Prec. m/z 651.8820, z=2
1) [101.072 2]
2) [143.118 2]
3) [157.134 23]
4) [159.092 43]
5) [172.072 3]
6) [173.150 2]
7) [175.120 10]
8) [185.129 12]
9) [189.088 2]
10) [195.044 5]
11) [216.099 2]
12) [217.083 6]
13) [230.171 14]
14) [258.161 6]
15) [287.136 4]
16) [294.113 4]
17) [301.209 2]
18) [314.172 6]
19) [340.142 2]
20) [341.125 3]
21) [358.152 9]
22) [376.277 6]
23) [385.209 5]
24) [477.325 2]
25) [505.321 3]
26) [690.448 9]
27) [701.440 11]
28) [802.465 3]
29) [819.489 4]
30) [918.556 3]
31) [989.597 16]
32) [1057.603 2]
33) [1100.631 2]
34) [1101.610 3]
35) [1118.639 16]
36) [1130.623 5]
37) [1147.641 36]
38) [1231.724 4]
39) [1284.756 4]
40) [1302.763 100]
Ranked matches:
1. AIEAVEK(+229.16)SAR - high
Modifications: a TMT 6/10/11-plex tag on K7 | Error: -0.9 ppm | Intensity explained: 59% | Cleavages seen: 8 of 9 | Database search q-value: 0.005 | Order taken from the database: K7-S8
Ions assigned:
ion	m/z
parent	1302.763
a2	157.134
y8	1118.639
y7	989.597
whole tag	230.171
b2	185.129
y1	175.120
y4	690.448
b3	314.172
b4	385.209
y9	1231.724
y5	819.489
y8-NH3	1101.610
y5-NH3	802.465
y6	918.556
b8	1057.603
y8-H2O	1100.631

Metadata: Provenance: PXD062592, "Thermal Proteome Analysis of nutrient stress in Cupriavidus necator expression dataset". Source organism: Cupriavidus necator H16. Sample details: strain: H16; material: cells. The protease here was trypsin. MS instrument: Q Exactive. Charge deconvolution was applied to those fragments whose charge was readable.